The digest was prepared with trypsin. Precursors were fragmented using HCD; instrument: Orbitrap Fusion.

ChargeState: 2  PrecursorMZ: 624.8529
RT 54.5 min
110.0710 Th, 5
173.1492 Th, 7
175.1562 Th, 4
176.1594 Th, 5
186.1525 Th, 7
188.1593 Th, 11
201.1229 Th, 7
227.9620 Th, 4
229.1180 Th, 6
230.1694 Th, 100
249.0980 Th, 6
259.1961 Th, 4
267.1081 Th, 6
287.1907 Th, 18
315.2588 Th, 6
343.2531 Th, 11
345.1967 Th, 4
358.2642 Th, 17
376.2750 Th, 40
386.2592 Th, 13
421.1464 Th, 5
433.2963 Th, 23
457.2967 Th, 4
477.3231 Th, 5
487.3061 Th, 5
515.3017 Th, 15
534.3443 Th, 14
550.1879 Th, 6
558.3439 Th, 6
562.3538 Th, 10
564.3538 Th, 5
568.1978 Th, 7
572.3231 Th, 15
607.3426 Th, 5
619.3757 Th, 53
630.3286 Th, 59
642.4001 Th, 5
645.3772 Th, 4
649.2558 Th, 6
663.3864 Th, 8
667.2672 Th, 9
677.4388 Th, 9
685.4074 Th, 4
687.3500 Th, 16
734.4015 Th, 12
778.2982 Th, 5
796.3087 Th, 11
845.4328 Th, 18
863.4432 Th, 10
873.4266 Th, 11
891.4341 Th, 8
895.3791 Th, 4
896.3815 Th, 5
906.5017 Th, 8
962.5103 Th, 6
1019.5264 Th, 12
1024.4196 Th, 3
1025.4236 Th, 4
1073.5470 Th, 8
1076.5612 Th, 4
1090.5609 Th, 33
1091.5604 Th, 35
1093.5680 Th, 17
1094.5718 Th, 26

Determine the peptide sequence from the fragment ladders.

The precursor m/z of 624.8529 at charge 2+ translates to a neutral mass of 1247.691 Da.

y series read C-terminus first; origin at water plus a proton (19.018):
y1 376.2750: +357.2572 = K(+229.16)
y2 562.3538: +186.0788 = W
y3 619.3757: +57.0219 = G
y4 734.4015: +115.0258 = D
y5 863.4432: +129.0417 = E
y6 962.5103: +99.0671 = V
Between the last y ion and the whole peptide (MH+): 286.19 = G with the terminal +229.16

b series, reading in from the N-terminus, initial value a proton (1.007):
b1 287.1907: +286.1834 = G with the terminal +229.16
b2 386.2592: +99.0685 = V
b3 515.3017: +129.0425 = E
b4 630.3286: +115.0269 = D
b5 687.3500: +57.0214 = G
b6 873.4266: +186.0766 = W
How far from the last b ion to MH+ minus water? 357.26 = K(+229.16)

The peptide (+229.16)-GVEDGWK(+229.16) is the match, with a theoretical mass of 1247.692 Da.

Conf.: near certain
Ion assignments: y1 376.2750 | y2 562.3538 | y3 619.3757 | y4 734.4015 | y5 863.4432 | y6 962.5103 | b1 287.1907 | b2 386.2592 | b3 515.3017 | b4 630.3286 | b5 687.3500 | b6 873.4266 | y5-18 845.4328 | a1 259.1961 | a2 358.2642 | a3 487.3061 | intact tag 230.1694